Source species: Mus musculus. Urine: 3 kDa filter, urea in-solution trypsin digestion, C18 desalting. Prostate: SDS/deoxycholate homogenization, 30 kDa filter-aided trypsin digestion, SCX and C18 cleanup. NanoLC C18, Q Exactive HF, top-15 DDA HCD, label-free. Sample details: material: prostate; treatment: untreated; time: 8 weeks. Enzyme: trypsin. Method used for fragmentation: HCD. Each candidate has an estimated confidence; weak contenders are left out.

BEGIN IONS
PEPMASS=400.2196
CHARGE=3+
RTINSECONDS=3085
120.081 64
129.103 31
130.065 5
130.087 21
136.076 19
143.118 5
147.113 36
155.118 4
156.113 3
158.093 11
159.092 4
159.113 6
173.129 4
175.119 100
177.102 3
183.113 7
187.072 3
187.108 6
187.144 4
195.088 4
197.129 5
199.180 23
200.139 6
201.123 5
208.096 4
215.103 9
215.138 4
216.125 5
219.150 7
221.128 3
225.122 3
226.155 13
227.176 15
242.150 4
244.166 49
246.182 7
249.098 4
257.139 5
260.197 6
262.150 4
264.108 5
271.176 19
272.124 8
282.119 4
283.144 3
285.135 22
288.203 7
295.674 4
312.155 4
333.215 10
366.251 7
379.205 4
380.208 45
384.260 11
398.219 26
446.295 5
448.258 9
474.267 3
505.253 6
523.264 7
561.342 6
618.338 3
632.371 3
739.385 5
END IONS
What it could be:
1. HFLPEEISVK (firm)
PTMs: none
Molecular formula: C56H87N13O16
Theoretical neutral mass: 1197.6394 Da
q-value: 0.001
Organism: Mus musculus
Measured neutral mass: 1197.637 Da
Residues whose order the peaks leave open: H1-F2, P4-E6
Ion assignments:
120.08 Imm-F
129.10 y1-H2O
130.09 y1-NH3
147.11 y1
215.14 y4-NH3++
246.18 y2
257.14 a2
285.14 b2
333.22 y3
380.21 b3-H2O
398.22 b3
446.30 y4